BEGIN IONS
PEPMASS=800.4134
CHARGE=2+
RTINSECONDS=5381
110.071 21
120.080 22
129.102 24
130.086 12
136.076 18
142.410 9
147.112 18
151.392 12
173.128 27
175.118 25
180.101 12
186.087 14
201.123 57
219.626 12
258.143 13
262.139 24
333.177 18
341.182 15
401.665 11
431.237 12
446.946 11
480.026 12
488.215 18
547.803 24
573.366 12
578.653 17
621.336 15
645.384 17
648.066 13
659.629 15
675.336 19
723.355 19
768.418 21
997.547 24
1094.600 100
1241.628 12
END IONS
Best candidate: SLGTM[+15.9949]PPHVFAIADK, very high, 99%
Mods: oxidation on M5 | Monoisotopic mass: 1598.8127 Da | Bonds covered: 8 of 14 | Protein match: Unconventional myosin-VI (Myo6, Q64331) | Protein positions: 119-133 | Order not shown by the fragments: S1-L2, P7-I12
What each peak is:
1094.600,y10
201.123,b2
173.128,a2
129.102,y1-H2O
547.803,y10++
997.547,y9
262.139,y2
120.080,immonium F
110.071,immonium H
768.418,p-CH4SO++
333.177,y3
488.215,b5-H2O
147.112,y1
341.182,b4-H2O
258.143,b3
130.086,y1-NH3
1241.628,y11
431.237,internal PPHV

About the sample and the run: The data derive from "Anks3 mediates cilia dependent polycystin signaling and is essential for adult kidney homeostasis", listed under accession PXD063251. Organism of origin: Mus musculus. Anti-Anks3 immunoprecipitation with Protein G magnetic beads; SDS-PAGE, 75 kDa band excised, in-gel reduction, alkylation and trypsin digestion; nanoACQUITY C18 nanoLC, Orbitrap HCD MS/MS, label-free quantitation, triplicate injections. The sample: strain: Pkd1 flox/flox; Pax8rtTA; TetOCre; material: primary kidney cell culture; extract: anti-Anks3 immunoprecipitate, 75 kDa gel band. Peptides were generated by digestion with trypsin. Run on Q Exactive Plus.